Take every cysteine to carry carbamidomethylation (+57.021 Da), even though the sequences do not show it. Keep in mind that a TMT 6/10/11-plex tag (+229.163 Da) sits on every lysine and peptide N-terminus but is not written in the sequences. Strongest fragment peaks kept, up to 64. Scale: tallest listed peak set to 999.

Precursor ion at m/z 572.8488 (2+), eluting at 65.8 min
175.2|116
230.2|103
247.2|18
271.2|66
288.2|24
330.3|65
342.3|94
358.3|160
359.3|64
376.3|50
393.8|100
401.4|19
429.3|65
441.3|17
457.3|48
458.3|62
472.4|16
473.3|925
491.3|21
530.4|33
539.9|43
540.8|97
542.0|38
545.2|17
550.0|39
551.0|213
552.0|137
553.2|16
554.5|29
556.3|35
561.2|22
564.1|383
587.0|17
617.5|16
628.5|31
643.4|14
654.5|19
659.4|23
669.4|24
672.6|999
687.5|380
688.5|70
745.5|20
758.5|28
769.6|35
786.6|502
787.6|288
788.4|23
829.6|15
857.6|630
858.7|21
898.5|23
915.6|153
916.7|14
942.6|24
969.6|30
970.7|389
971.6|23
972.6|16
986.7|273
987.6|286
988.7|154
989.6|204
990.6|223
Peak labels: 175.2 -> y1 +R; 288.2 -> y2 +L; 359.3 -> y3 +A; 458.3 -> y4 +V; 672.6 -> y6 +TL; 787.6 -> y7 +D; 358.3 -> b1 +Q; 473.3 -> b2 +D; 687.5 -> b4 +TL; 786.6 -> b5 +V; 857.6 -> b6 +A; 970.7 -> b7 +L; 271.2 -> y2-17; 342.3 -> y3-17; 654.5 -> y6-18; 556.3 -> b3-18; 669.4 -> b4-18; 330.3 -> a1; 659.4 -> a4; 758.5 -> a5; 942.6 -> a7; 564.1 -> parent-18^2+; 688.5 -> b4 13C; 788.4 -> y7 13C; 858.7 -> b6 13C; 971.6 -> b7 13C
Peptide candidates:
1. QDTLVALR (confident, 99%)
Precursor error: +1.4 ppm
Cleavages seen: 6 of 7
Protein match: RUN and FYVE domain-containing protein 1 (RUFY1, Q96T51)
Residues: 446-453

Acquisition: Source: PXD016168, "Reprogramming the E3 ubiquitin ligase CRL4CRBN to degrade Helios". Sample origin: Homo sapiens. Recorded for this sample: run type: fraction series; strain: Jurkat; material: cells; health: T-cell acute lymphoblastic leukemia cell line; time: 4 hours; tmt channels: vehicle (DMSO) x3, ALV1 1 µM, ALV2 1 µM; fraction: 20. Proteins were digested with trypsin. Spectra were recorded on Orbitrap Fusion Lumos using CID fragmentation. The fragment scans are low resolution (about ±0.5 m/z).